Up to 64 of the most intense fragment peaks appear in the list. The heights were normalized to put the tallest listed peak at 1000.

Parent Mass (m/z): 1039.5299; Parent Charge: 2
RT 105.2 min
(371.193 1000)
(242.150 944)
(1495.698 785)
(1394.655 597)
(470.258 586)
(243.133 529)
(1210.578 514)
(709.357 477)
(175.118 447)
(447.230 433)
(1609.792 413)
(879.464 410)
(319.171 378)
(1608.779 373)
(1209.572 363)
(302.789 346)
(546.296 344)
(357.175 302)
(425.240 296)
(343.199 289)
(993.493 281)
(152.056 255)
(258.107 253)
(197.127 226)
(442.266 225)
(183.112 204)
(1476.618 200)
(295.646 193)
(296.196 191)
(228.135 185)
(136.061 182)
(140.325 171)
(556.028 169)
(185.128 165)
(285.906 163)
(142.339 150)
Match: GAIEVITGQSENGLYVQGSR 0.99
Mods: none
Formula: C88H144N26O32
Calculated mass: 2077.0440 Da
Error: +0.6 ppm
Cleavages seen: 13 of 19
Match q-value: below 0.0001
Protein: Bifunctional polymyxin resistance protein ArnA (arnA, B4ETL7)
Residues: 272-291
Organism: Proteus mirabilis
Neutral mass: 2077.045 Da
Order taken from the database: G1-I3, G8-Q9, S10-E11, G13-L14, G18-S19
Peaks accounted for:
- y1, 175.12
- y3, 319.17
- y4, 447.23
- y5, 546.30
- y6, 709.36
- y8, 879.46
- y9, 993.49
- y11, 1209.57
- y13, 1394.66
- y14, 1495.70
- y15, 1608.78
- b3, 242.15
- b4, 371.19
- b5, 470.26
- a5, 442.27
- internal AI, 185.13
- internal VQ, 228.14
- internal IE, 243.13
- y11 isotope, 1210.58
- y15 isotope, 1609.79

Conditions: Species listed for the study: Candida albicans and Proteus mirabilis HI4320. Recorded for this sample: strain: HI4320; medium: KBM cell culture medium; treatment: none (unconditioned medium); time: 5 h. Digestion enzyme: trypsin. The instrument in this experiment was Q Exactive HF.